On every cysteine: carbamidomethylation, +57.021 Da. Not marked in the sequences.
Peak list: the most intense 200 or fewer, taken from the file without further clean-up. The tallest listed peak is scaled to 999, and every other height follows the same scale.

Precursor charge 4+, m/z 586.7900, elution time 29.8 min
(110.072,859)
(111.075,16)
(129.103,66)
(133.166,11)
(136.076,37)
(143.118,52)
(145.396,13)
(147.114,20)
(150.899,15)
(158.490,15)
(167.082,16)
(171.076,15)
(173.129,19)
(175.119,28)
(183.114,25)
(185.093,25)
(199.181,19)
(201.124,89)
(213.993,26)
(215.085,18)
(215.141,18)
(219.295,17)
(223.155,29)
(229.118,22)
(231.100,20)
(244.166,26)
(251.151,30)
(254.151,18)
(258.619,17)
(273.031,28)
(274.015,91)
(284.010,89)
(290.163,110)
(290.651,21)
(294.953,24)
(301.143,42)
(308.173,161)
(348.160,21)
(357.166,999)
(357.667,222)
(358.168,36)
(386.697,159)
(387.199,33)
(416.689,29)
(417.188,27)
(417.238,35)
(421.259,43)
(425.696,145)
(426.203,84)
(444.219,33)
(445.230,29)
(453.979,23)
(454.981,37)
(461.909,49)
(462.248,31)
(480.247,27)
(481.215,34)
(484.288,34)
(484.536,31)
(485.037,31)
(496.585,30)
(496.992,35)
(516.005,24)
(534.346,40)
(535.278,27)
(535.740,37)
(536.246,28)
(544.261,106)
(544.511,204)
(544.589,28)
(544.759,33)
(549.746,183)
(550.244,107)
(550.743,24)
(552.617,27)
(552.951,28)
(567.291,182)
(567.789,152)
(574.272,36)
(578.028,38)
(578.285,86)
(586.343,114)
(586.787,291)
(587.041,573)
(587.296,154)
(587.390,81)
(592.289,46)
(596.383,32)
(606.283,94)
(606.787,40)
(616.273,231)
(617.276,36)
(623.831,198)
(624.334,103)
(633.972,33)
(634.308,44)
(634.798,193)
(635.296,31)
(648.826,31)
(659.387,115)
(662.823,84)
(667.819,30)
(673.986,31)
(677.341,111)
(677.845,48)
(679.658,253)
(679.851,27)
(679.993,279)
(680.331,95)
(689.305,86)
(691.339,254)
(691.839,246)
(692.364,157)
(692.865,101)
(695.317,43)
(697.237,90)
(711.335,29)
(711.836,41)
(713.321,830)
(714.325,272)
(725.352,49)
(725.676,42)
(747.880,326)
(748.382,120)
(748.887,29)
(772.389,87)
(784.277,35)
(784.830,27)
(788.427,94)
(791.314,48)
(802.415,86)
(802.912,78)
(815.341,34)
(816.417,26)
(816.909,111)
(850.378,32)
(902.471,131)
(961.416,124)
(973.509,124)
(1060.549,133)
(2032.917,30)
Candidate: GLHHEDGSQHIGLLHPGDRGPD (99%)
Modified residues: none
Molecular formula: C99H150N34O33
Mass error: +8.7 ppm
Explained intensity: 72%
Bond coverage: 15 of 21
Species: Homo sapiens
Neutral mass: 2343.131 Da
Residues the ladder does not order: G1-L2, G7-Q9, G17-D18, R19-G20, P21-D22
Ion assignments: y7(2+) 357.166 | Imm-H 110.072 | y7 713.321 | precursor(4+) M+1 587.041 | b14(2+) 747.880 | precursor(4+) 586.787 | y19(3+) M+1 679.993 | y7 M+1 714.325 | b13(2+) 691.339 | y19(3+) 679.658 | b13(2+) M+1 691.839 | y6 616.273 | y7(2+) M+1 357.667 | y20(4+) M+1 544.511 | y12(2+) 623.831 | b12(2+) 634.798 | b10(2+) 549.746 | y11(2+) 567.291 | b3 308.173 | y13(2+) 692.364 | precursor(4+) M+2 587.296 | y11(2+) M+1 567.789 | y8(2+) 425.696 | b9 961.416 | b14(2+) M+1 748.382 | b3-H2O 290.163 | b10(2+) M+1 550.244 | y20(4+) 544.261 | y12(2+) M+1 624.334 | y13(2+) M+1 692.865 | y19(3+) M+2 680.331 | b11(2+) 606.283 | b6 689.305 | a2 143.118 | y13(3+) 461.909 | y20(3+) 725.352 | b18(3+) 634.308 | y7-H2O 695.317 | internal-HIGL 421.259 | b11(2+) M+1 606.787 | y7(2+) M+2 358.168 | b5 574.272 | y6 M+1 617.276 | a4 417.238 | b9(2+) 481.215 | b8-H2O 815.341 | y4 444.219 | y20(4+) M+2 544.759 | y18(3+) 633.972 | y8 850.378 | y13(3+) M+1 462.248 | b12(2+) M+1 635.296 | internal-LH 251.151 | b14(2+) M+2 748.887 | y8-H2O(2+) 416.689 | internal-LH-CO 223.155 | b4 445.230 | y16(3+) M+1 552.951 | y8-H2O(2+) M+1 417.188 | y16(3+) 552.617 | b15(2+) 816.417 | b10(2+) M+2 550.743 | y7-H2O(2+) 348.160 | y2 231.100 | Imm-H M+1 111.075

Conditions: Species of origin: Homo sapiens. Fragmentation: HCD.